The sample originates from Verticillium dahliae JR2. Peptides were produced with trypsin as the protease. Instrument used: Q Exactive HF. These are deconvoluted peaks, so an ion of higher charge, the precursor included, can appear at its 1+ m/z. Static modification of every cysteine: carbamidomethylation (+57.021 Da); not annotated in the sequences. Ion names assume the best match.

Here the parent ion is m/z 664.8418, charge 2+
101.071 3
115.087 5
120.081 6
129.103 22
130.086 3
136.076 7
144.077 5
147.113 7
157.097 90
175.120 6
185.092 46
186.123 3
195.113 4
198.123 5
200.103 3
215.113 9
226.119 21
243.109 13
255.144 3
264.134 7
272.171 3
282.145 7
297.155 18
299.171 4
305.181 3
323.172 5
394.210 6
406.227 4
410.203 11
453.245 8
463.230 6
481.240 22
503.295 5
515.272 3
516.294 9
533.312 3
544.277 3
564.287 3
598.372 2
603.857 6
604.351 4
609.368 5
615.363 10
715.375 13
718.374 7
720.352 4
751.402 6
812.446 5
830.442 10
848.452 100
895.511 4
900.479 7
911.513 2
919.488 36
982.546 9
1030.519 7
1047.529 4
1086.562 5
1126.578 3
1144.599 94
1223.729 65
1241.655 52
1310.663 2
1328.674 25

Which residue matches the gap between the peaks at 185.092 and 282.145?
The two peaks differ by 97.053; this matches proline (P), residue mass 97.053.

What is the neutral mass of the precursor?
Taking the proton mass 1.00728 off the m/z and then multiplying by 2 gives 1327.669 Da.

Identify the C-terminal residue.
K, lysine.

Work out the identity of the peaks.
848.452: y8; 1144.599: y11; 157.097: a2; 1241.655: y12; 185.092: b2; 919.488: y9; 129.103: y1-H2O; 481.240: b5; 226.119: internal PQ; 297.155: internal PQA; 410.203: b4; 830.442: y8-H2O; 453.245: a5; 264.134: b3-H2O; 282.145: b3; 1030.519: y10-NH3; 147.113: y1; 394.210: internal PPQA; 463.230: b5-H2O; 751.402: y7; 120.081: immonium F; 198.123: internal PQ-CO; 323.172: internal PPQ; 406.227: y4; 195.113: internal PP; 101.071: immonium Q; 515.272: y10-H2O 2+; 130.086: y1-NH3; 305.181: y3; 564.287: y11-NH3 2+; 1126.578: y11-H2O; 200.103: internal QA; 544.277: internal PPTFT

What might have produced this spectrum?
SPPQAPPTFTGTK (confidence 90%)

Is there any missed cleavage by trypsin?
There are none.

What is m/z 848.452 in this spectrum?
You are looking at y8 at m/z 848.452, which corresponds to the last 8 residues (PPTFTGTK), charge 1+.

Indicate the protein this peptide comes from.
Peptidase M3A/M3B catalytic domain-containing protein (VDGE_07942, A0A444S5W7), residues 8 to 20; the same sequence is also encoded elsewhere (other genes: 1).

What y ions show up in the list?
y1, y3, y4, y7, y8, y9, y11 and y12.